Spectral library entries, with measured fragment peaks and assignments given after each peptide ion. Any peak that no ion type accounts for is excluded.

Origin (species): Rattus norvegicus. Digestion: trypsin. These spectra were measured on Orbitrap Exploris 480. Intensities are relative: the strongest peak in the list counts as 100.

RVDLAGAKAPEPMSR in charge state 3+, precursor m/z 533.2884
120.081 (12%) [b2-NH3²⁺]
175.119 (55%) [y1]
371.204 (9%) [b3]
490.244 (55%) [y4]
555.325 (6%) [b5]
612.347 (21%) [b6]
619.287 (9%) [y5]
655.389 (23%) [a7]
683.384 (41%) [b7]
716.340 (100%) [y6]
787.377 (27%) [y7]
811.479 (17%) [b8]
854.520 (11%) [a9]
882.515 (36%) [b9]
ID confidence: secure, 99%

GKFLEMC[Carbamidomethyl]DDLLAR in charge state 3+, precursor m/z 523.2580
120.081 (100%) [imm F]
133.043 (26%) [imm C(cam)]
175.119 (35%) [y1]
186.124 (19%) [b2]
246.156 (24%) [y2]
333.193 (5%) [b3]
359.240 (42%) [y3]
390.203 (5%) [int FLE]
391.092 (8%) [int C[Carbamidomethyl]DD]
446.277 (9%) [b4]
472.324 (31%) [y4]
575.320 (12%) [b5]
587.351 (27%) [y5]
702.379 (38%) [y6]
706.361 (7%) [b6]
862.409 (24%) [y7]
ID confidence: secure, 99%

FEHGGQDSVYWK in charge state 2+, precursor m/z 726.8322
120.081 (16%) [imm F]
129.102 (100%) [y1-H2O]
136.076 (37%) [imm Y]
147.113 (39%) [y1]
159.092 (45%) [imm W]
249.124 (7%) [a2]
333.192 (30%) [y2]
414.176 (13%) [b3]
496.255 (16%) [y3]
588.776 (34%) [y10²⁺]
858.336 (11%) [b8]
939.392 (12%) [b9-H2O]
957.397 (12%) [b9]
982.471 (9%) [y8]
1039.484 (24%) [y9]
1120.470 (17%) [b10]
1176.549 (8%) [y10]
ID confidence: secure, 99%

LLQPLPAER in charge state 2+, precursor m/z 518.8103
141.102 (2%) [int PA-CO]
169.097 (3%) [int PA]
175.119 (28%) [y1]
183.149 (4%) [int PL-CO]
199.181 (32%) [a2]
211.144 (3%) [int PL]
226.118 (3%) [int QP]
227.175 (14%) [b2]
236.629 (11%) [y4²⁺]
242.150 (5%) [int LQ]
355.234 (5%) [b3]
396.721 (29%) [y7-H2O²⁺]
472.251 (28%) [y4]
585.335 (7%) [y5]
682.388 (100%) [y6]
810.447 (13%) [y7]
ID confidence: secure, 99%

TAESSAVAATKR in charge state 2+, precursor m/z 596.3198
143.118 (5%) [int AV-CO]
145.097 (91%) [a2]
171.113 (5%) [int AV]
173.092 (100%) [b2]
175.119 (32%) [y1]
189.087 (5%) [int ES-CO]
201.087 (9%) [int AE]
217.082 (9%) [int ES]
258.145 (6%) [int SAV]
302.135 (23%) [b3]
389.166 (5%) [b4]
402.239 (7%) [y8²⁺]
404.261 (8%) [y3]
445.756 (11%) [y9²⁺]
475.298 (21%) [y4]
501.272 (15%) [y10-H2O²⁺]
510.277 (19%) [y10²⁺]
529.224 (9%) [b6-H2O]
545.796 (10%) [y11²⁺]
546.337 (70%) [y5]
547.235 (5%) [b6]
587.315 (9%) [parent-H2O²⁺]
645.404 (54%) [y6]
716.441 (47%) [y7]
803.473 (60%) [y8]
890.505 (95%) [y9]
1019.548 (66%) [y10]
1090.587 (4%) [y11]
ID confidence: secure, 99%